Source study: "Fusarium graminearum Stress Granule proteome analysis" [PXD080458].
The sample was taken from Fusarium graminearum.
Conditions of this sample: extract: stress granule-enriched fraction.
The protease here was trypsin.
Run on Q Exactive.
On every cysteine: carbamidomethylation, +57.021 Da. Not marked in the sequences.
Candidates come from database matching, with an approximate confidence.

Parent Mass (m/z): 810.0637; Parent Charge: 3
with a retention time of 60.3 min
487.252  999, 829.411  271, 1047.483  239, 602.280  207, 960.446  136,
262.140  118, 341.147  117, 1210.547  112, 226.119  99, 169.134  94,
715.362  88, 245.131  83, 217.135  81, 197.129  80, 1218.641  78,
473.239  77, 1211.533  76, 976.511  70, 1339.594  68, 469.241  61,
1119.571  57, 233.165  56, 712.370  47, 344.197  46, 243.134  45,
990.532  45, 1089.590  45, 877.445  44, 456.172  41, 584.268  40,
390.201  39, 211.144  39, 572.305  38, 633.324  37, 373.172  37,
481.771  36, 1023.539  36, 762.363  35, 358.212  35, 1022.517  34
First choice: VPFLDKEFLEYSMNIDPQDK
Conf.: 99%
Mods: none | Monoisotopic mass: 2427.1668 Da | Error: +1.0 ppm | Share of listed intensity explained: 86% | Bonds covered: 14 of 19 | Protein match: asparagine synthase (glutamine-hydrolyzing) (FUG_LOCUS179089, A0A2H3H555) | Species: Gibberella zeae | Order not shown by the fragments: V1-P2, L4-D5, K6-F8, D19-K20
Ions assigned: y2 = 262.14 | y3 = 390.20 | y4 = 487.25 | y5 = 602.28 | y6 = 715.36 | y7 = 829.41 | y8 = 960.45 | y9 = 1047.48 | y10 = 1210.55 | y11 = 1339.59 | b2 = 197.13 | b3 = 344.20 | b5 = 572.31 | b8 = 976.51 | b9 = 1089.59 | b10 = 1218.64 | y3-NH3 = 373.17 | y4-H2O = 469.24 | y5-H2O = 584.27 | a2 = 169.13 | PF-CO internal = 217.14 | PQ internal = 226.12 | LE internal = 243.13 | PF internal = 245.13 | DPQ internal = 341.15 | PFL internal = 358.21 | DPQD internal = 456.17 | PFLD internal = 473.24